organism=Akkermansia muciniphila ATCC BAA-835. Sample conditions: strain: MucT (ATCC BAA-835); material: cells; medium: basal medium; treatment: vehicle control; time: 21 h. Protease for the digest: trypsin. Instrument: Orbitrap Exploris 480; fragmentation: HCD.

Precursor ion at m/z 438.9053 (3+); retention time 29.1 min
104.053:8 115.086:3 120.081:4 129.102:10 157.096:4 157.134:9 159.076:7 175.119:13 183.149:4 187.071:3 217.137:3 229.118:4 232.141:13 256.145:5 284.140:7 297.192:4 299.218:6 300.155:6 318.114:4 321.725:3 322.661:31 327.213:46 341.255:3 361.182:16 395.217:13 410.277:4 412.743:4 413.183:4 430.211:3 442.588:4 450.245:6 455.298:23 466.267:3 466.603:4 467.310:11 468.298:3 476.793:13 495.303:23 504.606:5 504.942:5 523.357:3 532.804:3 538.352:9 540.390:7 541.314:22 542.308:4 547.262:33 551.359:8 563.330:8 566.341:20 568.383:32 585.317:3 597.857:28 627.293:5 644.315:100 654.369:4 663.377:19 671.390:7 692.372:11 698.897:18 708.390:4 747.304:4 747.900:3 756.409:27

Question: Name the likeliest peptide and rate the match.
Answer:
* KIVNLCPWEGR 99%

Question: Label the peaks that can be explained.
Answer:
mz,ion
644.315,y5
547.262,y4
568.383,b5
322.661,y5^2
455.298,b4
361.182,y3
175.119,y1
232.141,y2
551.359,b5-17
671.390,b6
540.390,a5
627.293,y5-17
413.183,int PWE
654.369,b6-17
341.255,b3
430.211,int VNLC

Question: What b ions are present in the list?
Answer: b3, b4, b5 and b6.

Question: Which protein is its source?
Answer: DEAD/DEAH box helicase domain protein (Amuc_2025, B2UP64), residues 165 to 175.

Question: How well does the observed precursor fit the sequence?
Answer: Since the calculated m/z is 438.9044, the error works out to +2.0 ppm.

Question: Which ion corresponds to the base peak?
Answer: The ion observed at m/z 644.315 is y5. It represents the last 5 residues (PWEGR), charge 1+.